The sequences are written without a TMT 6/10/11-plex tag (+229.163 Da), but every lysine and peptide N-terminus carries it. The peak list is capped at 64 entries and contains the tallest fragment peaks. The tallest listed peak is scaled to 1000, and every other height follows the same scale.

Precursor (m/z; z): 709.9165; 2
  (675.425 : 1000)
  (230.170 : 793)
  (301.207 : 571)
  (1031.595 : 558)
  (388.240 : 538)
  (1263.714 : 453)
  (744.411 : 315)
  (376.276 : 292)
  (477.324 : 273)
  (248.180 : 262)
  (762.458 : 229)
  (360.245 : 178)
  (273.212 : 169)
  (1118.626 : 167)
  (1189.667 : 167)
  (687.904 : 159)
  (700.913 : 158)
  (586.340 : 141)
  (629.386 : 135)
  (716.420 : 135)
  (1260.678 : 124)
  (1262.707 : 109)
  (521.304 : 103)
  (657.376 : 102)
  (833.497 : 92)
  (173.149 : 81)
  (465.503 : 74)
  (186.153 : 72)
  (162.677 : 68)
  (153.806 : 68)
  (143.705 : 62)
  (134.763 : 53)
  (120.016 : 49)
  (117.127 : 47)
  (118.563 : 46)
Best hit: ASPTASPTTK
Posterior probability: 99%
Theoretical neutral mass: 1417.8182 Da; Precursor error: +0.1 ppm; Bonds covered: 7 of 9; Order taken from the database: P3-T4, P7-T8
Peak identities: 230.170 [tag ion]; 273.212 [a1]; 301.207 [b1]; 360.245 [a2]; 376.276 [y1]; 388.240 [b2]; 477.324 [y2]; 586.340 [b4]; 629.386 [a5]; 657.376 [b5]; 675.425 [y4]; 700.913 [prec-H2O^2+]; 716.420 [a6]; 744.411 [b6]; 762.458 [y5]; 833.497 [y6]; 1031.595 [y8]; 1118.626 [y9]

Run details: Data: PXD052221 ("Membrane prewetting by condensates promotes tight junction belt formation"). The sample was sourced from Canis lupus familiaris. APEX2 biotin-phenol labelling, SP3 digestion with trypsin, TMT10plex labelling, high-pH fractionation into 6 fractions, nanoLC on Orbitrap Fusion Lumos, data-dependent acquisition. Conditions of this sample: strain: MDCK-II. Digestion was done with trypsin. The data come from Orbitrap Fusion Lumos.